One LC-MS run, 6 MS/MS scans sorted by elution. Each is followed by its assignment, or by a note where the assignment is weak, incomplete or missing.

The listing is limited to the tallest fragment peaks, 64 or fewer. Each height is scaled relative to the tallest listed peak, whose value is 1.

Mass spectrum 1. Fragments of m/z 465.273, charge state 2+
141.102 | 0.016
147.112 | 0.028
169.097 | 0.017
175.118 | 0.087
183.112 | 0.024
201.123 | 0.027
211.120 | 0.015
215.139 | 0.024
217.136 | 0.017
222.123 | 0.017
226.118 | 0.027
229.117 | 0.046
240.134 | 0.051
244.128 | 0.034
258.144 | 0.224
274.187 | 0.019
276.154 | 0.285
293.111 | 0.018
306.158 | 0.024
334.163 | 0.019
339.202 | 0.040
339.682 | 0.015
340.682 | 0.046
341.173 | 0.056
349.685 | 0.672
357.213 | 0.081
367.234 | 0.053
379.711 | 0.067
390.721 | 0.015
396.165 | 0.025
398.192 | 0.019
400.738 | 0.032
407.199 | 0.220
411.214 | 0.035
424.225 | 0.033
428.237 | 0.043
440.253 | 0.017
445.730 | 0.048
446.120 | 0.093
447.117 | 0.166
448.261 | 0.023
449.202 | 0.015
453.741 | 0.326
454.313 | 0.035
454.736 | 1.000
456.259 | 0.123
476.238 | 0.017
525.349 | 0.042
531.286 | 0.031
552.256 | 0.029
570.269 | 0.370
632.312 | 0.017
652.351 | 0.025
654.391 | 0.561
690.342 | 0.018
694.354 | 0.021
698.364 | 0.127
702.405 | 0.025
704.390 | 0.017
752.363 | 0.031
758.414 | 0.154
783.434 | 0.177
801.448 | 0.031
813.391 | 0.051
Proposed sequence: ARILAEEK - fair
Peak identities: 147.112 = y1, 276.154 = y2, 476.238 = y4, 702.405 = y6, 454.313 = b4, 525.349 = b5, 654.391 = b6, 783.434 = b7, 258.144 = y2-H2O, 211.120 = b2-NH3

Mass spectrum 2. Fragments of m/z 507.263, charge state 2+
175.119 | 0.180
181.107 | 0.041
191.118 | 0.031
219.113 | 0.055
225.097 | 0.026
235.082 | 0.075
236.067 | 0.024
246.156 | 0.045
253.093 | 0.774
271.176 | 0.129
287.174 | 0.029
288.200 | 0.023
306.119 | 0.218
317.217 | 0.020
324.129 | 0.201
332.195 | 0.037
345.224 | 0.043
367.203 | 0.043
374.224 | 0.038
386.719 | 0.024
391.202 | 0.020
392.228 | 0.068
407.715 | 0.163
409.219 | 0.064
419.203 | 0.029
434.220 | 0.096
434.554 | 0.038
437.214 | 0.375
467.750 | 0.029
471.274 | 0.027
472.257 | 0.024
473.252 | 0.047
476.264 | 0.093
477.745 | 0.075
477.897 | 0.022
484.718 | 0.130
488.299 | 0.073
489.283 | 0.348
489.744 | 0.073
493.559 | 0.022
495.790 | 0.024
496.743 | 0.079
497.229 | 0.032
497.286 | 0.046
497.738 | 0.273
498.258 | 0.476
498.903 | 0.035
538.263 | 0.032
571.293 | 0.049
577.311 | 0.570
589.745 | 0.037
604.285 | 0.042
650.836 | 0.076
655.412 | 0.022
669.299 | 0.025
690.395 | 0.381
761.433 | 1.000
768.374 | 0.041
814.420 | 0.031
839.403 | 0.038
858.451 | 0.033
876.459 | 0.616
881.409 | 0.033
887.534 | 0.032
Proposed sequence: no confident match

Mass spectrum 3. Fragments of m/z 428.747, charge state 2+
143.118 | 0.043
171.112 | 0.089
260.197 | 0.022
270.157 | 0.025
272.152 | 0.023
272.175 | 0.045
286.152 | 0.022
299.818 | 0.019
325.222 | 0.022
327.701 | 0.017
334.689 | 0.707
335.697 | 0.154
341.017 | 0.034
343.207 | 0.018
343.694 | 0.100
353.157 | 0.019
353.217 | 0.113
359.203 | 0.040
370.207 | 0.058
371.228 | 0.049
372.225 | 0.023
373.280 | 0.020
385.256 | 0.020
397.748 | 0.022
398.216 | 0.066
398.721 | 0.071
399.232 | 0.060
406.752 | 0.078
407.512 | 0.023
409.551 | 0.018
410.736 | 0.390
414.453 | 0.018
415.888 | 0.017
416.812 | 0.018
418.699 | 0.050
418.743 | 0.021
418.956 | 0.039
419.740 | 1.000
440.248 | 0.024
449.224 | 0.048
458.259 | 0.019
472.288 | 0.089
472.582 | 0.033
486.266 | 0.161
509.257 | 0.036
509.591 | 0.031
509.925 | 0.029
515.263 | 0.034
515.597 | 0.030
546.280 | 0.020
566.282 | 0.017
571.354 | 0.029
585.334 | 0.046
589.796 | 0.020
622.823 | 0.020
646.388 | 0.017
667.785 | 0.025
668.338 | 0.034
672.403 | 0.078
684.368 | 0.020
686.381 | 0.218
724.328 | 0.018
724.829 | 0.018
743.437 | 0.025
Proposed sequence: not identified

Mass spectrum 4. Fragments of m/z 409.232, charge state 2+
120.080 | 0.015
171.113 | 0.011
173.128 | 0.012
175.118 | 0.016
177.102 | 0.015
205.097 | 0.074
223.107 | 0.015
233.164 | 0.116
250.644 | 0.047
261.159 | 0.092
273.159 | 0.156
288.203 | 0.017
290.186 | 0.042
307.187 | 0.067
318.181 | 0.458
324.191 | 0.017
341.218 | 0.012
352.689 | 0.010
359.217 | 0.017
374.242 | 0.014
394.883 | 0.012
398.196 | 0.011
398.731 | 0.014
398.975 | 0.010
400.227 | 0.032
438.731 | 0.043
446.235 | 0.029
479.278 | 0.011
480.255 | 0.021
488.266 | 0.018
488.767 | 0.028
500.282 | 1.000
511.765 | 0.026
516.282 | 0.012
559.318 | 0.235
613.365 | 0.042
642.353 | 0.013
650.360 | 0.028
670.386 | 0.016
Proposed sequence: FGIPVER - tentative
Peak identities: 175.118 = y1, 500.282 = y4, 250.644 = y4^2, 613.365 = y5, 307.187 = y5^2, 670.386 = y6, 205.097 = b2, 318.181 = b3, 177.102 = a2, 290.186 = a3, 400.227 = p-H2O^2, 171.113 = internal-GI, 120.080 = Imm-F

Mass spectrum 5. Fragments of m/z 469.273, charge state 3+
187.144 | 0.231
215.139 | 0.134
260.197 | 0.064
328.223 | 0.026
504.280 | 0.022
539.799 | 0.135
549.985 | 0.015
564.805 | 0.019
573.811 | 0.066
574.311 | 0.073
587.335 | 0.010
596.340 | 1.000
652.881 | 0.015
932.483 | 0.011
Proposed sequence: TLLATFIRDDLK - good
Cleavages seen: 5 of 11
Order not shown by the fragments: T5-D10, L11-K12
Peak identities: 260.197 = y2, 504.280 = y8^2, 539.799 = y9^2, 596.340 = y10^2, 652.881 = y11^2, 215.139 = b2, 328.223 = b3, 573.811 = b10^2, 587.335 = y10-H2O^2, 564.805 = b10-H2O^2, 187.144 = a2, 574.311 = b10^2 M+1

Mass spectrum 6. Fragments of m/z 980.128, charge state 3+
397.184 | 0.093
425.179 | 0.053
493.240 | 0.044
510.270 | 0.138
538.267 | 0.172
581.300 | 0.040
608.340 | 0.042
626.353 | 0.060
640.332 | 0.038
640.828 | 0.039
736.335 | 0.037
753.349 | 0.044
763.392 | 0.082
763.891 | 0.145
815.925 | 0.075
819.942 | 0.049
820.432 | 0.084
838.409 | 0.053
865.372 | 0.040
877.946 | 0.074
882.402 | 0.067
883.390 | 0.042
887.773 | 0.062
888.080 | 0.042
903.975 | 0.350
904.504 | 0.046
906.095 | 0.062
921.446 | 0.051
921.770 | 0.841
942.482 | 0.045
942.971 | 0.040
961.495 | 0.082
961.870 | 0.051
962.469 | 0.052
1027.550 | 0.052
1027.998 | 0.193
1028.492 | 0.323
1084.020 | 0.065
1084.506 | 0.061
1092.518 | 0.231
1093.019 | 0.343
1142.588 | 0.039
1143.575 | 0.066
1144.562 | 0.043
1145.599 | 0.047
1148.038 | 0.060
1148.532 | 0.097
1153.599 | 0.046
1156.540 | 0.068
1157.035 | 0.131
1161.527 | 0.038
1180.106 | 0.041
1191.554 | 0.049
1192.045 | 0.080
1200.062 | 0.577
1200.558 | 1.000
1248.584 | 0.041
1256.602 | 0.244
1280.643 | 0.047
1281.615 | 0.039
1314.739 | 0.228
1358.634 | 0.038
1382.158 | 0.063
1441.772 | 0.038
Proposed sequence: unknown

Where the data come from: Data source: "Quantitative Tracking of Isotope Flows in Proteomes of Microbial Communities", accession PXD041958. Recorded for this sample: organism: acid mine drainage microbial community; material: biofilm; time: time point 0; setting: laboratory bioreactor, 40 °C, aerobic. Enzyme used for proteolysis: trypsin. Mass spectrometer: LTQ Orbitrap Velos. Fragmentation method: CID.